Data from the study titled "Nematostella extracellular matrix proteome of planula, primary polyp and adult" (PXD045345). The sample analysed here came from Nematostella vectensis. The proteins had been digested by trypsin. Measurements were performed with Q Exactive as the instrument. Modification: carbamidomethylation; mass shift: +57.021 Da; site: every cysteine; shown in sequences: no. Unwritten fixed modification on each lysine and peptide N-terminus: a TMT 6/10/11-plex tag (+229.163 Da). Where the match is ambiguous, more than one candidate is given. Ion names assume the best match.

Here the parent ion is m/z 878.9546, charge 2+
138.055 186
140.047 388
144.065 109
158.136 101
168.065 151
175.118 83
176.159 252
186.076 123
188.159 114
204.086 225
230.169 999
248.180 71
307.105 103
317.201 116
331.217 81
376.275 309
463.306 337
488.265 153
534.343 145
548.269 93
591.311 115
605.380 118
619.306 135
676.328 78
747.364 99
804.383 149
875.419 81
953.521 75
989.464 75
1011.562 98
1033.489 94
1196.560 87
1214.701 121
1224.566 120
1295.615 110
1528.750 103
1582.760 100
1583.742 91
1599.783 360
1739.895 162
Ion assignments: 230.169 (cleaved tag) | 317.201 (b1+) | 376.275 (y1+) | 463.306 (y2+) | 488.265 (b3+) | 534.343 (y3+) | 591.311 (a4+) | 605.380 (y4+) | 619.306 (b4+) | 676.328 (b5+) | 804.383 (b6+) | 875.419 (b7+) | 953.521 (y7+) | 989.464 (b8+)
Assignment: SGNMGQANYAASK, probability 99%
Molecular formula: C68[13C]8H123N19[15N]2O24S | Calculated monoisotopic mass: 1755.8980 Da | Explained intensity: 44% | Cleavages seen: 11 of 12 | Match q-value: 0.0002 | Protein: (3R)-3-hydroxyacyl-CoA dehydrogenase (NEMVEDRAFT_v1g241360, A7RXH2) | Protein positions: 156-168 | Precursor neutral mass: 1755.895 Da | Order not shown by the fragments: G2-N3